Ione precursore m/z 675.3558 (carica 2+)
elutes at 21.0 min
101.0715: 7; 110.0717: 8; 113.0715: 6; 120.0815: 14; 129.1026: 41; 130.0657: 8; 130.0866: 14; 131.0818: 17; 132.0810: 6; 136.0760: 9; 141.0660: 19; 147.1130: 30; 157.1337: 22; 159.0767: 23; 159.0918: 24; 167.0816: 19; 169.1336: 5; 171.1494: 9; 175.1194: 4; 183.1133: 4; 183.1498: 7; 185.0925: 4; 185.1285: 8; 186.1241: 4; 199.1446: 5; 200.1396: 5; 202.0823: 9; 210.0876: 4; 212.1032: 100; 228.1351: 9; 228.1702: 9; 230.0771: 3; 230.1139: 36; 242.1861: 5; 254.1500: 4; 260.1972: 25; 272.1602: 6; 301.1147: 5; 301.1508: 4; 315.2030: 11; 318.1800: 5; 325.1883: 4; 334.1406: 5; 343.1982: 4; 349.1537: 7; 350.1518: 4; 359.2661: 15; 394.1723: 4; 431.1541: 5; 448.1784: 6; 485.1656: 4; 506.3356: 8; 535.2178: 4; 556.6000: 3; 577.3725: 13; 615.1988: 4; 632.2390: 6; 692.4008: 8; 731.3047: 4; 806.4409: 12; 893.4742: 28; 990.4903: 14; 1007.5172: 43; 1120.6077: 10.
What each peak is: 147.1130: y_1 +K, 260.1972: y_2 +L, 359.2661: y_3 +V, 506.3356: y_4 +F, 577.3725: y_5 +A, 692.4008: y_6 +D, 806.4409: y_7 +N, 893.4742: y_8 +S, 1007.5172: y_9 +N, 1120.6077: y_10 +L, 159.0767: b_2 +AS, 230.1139: b_3 +A, 343.1982: b_4 +L, 129.1026: y_1-H2O, 130.0866: y_1-NH3, 242.1861: y_2-H2O, 990.4903: y_9-NH3, 141.0660: b_2-H2O, 212.1032: b_3-H2O, 325.1883: b_4-H2O, 131.0818: a_2, 315.2030: a_4, 157.1337: AL-CO internal, 185.1285: AL internal, 200.1396: LN-CO internal, 202.0823: NS internal, 228.1351: LN internal, 230.0771: ND internal, 254.1500: SAL-H2O internal, 272.1602: SAL internal, 301.1147: NDA internal, 318.1800: AFV internal, 334.1406: DAF internal, 431.1541: NSND internal, 120.0815: immonium F
Possible identities:
* ASALNSNDAFVLK, very high
Monoisotopic mass: 1348.6987 Da | Precursor mass error: -1.2 ppm | Explained intensity: 75% | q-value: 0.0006 | Protein: Gelsolin (PAL_GLEAN10009800, L5K9J1) | Location: 585-597 | Order not fixed by the main ion series: A1-S2

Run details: The sample was prepared from Pteropus alecto. Experimental condition: strain: PaKi (bat kidney cell line); material: cell lysate immunoprecipitate; treatment: Sindbis virus (SINV-GFP) infection; dose: MOI 0.5; time: 24 h post infection; extract: J2 anti-dsRNA antibody pull-down. Digested with trypsin. Mass spectrometer: Q Exactive HF. Fragmentation method: HCD.